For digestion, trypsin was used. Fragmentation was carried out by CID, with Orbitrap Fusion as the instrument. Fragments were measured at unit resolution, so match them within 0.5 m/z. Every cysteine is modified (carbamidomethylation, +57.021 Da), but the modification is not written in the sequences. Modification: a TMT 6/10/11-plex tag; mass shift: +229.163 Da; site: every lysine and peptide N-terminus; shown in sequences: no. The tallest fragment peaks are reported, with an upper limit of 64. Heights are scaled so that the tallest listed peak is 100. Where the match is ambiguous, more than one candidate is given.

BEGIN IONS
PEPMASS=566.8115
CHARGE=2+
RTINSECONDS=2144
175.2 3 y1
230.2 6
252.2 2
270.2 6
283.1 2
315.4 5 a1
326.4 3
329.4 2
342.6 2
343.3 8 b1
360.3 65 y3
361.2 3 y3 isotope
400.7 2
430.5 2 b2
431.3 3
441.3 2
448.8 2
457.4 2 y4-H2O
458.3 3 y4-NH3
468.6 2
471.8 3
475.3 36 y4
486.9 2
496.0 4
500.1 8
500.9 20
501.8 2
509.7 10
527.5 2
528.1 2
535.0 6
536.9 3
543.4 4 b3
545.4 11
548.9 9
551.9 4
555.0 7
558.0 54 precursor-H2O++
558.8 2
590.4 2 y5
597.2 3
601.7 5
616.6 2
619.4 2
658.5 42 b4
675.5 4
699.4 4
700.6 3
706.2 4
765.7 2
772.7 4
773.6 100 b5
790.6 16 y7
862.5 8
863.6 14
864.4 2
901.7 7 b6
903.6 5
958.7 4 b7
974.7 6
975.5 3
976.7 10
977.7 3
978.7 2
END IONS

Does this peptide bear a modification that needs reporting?
No, nothing to report.

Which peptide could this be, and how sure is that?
{"LSIDDQGR": "99%"}